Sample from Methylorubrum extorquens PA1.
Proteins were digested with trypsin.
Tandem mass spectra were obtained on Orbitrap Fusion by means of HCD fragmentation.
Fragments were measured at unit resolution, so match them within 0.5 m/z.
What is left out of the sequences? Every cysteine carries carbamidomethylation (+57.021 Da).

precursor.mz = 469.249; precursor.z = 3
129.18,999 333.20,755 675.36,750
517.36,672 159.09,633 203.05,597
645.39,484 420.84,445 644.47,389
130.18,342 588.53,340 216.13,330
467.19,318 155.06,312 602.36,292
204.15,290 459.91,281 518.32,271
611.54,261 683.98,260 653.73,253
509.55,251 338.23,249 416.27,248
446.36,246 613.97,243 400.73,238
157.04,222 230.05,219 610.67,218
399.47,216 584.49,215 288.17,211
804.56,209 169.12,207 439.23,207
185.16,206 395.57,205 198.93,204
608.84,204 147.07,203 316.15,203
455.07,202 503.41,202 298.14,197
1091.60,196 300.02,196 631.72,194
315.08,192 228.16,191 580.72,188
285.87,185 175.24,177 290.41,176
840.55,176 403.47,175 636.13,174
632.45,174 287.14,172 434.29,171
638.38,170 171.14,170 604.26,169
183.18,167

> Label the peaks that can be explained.
147.07 y(1)
333.20 y(2)
446.36 y(3)
517.36 y(4)
588.53 y(5)
675.36 y(6)
338.23 y(6)^2
804.56 y(7)
1091.60 y(10)
610.67 y(11)^2
653.73 y(12)^2
602.36 b(6)
129.18 y(1)-18
169.12 b(2)-18
400.73 b(8)-18^2
159.09 immonium W
518.32 y(4)+i

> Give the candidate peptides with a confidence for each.
VSKSEAESAAIWK 0.99

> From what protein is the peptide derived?
FAD-binding protein (KEC54_04615, A0AAX3WHC2), residues 321 to 333 (not unique: other genes encoding it, 2).

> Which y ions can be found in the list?
y1, y2, y3, y4, y5, y6, y7, y10, y11 and y12.

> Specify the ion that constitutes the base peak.
m/z 129.18 = y(1)-18; the last residue (K), charge 1+ after loss of water.